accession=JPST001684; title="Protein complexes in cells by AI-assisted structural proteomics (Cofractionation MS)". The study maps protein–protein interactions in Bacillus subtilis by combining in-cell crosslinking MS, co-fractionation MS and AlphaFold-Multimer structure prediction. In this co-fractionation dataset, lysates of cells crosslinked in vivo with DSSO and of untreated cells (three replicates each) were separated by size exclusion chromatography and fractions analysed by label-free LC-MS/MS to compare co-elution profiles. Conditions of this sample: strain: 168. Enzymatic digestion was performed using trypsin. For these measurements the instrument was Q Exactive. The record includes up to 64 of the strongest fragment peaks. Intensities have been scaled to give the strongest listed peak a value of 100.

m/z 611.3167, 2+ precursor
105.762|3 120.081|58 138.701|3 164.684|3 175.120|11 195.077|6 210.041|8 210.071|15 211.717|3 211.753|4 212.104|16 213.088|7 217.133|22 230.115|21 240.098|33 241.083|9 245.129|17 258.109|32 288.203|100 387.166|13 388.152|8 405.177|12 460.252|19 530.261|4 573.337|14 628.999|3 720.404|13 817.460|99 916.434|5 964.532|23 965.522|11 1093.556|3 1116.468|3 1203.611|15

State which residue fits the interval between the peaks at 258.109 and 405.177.
A difference of 147.068 is observed; it matches phenylalanine (F), residue mass 147.068.

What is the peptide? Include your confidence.
1. QEFPFIGDIR (near certain, 99%)

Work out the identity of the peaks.
288.203 = y(2), 817.460 = y(7), 120.081 = immonium F, 240.098 = b(2)-H2O, 258.109 = b(2), 964.532 = y(8), 217.133 = int. FP-CO, 230.115 = a(2), 460.252 = y(4), 245.129 = int. FP, 573.337 = y(5), 720.404 = y(6), 387.166 = b(3)-H2O, 405.177 = b(3), 175.120 = y(1), 241.083 = b(2)-NH3, 388.152 = b(3)-NH3, 530.261 = int. PFIGD, 1093.556 = y(9)

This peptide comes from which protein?
Probable 4-aminobutyrate aminotransferase (gabT, P94427), residues 353 to 362.

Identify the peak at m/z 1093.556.
The peak at m/z 1093.556 is y(9): the last 9 residues (EFPFIGDIR), charge 1+.

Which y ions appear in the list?
y1, y2, y4, y5, y6, y7, y8 and y9.

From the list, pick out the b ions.
b2 and b3.